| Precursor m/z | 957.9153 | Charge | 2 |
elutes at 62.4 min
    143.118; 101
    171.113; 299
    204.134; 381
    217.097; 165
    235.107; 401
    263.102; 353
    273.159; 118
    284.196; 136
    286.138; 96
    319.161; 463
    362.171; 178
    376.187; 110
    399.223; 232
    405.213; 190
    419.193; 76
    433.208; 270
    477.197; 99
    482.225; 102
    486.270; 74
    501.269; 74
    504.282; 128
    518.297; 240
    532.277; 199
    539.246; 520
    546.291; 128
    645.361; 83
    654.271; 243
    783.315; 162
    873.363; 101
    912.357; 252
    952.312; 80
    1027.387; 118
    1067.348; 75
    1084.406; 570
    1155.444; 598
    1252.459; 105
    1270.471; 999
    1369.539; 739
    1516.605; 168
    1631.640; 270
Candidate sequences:
1. IGLN[Deamidated]FVDAGDEEDGYDGK (0.99)
Mods: deamidation on N4; Elemental formula: C82H119N19O34; Error: -0.3 ppm; Share of listed intensity explained: 87%; Backbone bonds with an ion: 15 of 17; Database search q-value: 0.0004; Protein match: Outer membrane porin (Pden_2763, A1B5Q3); Species: Paracoccus denitrificans; Precursor neutral mass: 1913.816 Da
Fragment matches:
a2 143.12
b2 171.11
y2 204.13
int. N[Deamidated]F-28 235.11
int. N[Deamidated]F 263.10
b3 284.20
int. GLN[Deamidated] 286.14
y3 319.16
int. N[Deamidated]FV 362.17
int. LN[Deamidated]F 376.19
b4 399.22
int. GLN[Deamidated]F 433.21
int. N[Deamidated]FVD 477.20
y4 482.23
a5 518.30
y5 539.25
b5 546.29
b6 645.36
y6 654.27
y7 783.32
y8 912.36
y9 1027.39
y10 1084.41
y11 1155.44
y12-18 1252.46
y12 1270.47
y13 1369.54
y14 1516.61
y15 1631.64

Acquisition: Sample source (organism): Paracoccus denitrificans SD1. Conditions of this sample: material: cells. Enzyme: trypsin. The instrument was Orbitrap Exploris 480, and the fragmentation method was HCD.